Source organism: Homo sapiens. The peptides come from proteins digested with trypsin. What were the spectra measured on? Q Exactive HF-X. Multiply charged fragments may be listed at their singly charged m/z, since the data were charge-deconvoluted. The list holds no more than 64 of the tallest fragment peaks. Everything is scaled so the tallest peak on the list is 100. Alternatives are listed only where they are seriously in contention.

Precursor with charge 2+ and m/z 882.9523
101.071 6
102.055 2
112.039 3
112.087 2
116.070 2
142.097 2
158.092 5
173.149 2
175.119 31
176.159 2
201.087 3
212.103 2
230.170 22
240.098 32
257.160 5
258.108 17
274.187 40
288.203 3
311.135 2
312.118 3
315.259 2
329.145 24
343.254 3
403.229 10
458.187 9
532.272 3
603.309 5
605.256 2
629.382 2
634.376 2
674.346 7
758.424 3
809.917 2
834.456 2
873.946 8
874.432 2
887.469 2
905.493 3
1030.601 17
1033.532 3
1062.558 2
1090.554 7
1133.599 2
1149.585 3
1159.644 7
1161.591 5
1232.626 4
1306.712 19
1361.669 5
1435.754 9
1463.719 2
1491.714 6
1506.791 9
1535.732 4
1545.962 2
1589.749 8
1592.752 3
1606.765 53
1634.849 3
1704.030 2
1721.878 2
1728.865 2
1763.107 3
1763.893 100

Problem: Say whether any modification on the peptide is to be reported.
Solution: Yes. Reportable: acetylation on the N-terminus and a TMT 6/10/11-plex tag on K7.

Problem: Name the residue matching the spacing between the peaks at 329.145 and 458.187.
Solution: The difference is 129.042, which corresponds to glutamate (E), residue mass 129.043.

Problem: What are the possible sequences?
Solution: [Acetyl]-SQAEFEK[TMT6plex]AAEEVR (secure, 99%)

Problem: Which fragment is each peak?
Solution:
y2: 274.187
b2-H2O: 240.098
y1: 175.119
b3: 329.145
tag ion: 230.170
b2: 258.108
y3: 403.229
b4: 458.187
p-H2O^2: 873.946
y6: 674.346
b11: 1491.714
immonium Q: 101.071
y1-NH3: 158.092
y2-NH3: 257.160
y5: 603.309
b3-NH3: 312.118
y4: 532.272
immonium R-NH3: 112.087
y12-NH3^2: 809.917
p-NH3^2: 874.432
b5: 605.256
b3-H2O: 311.135
a1: 102.055
a11: 1463.719
EK[TMT6plex]AA internal: 629.382
FEK[TMT6plex] internal: 634.376

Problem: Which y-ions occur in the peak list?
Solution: y1, y2, y3, y4, y5 and y6.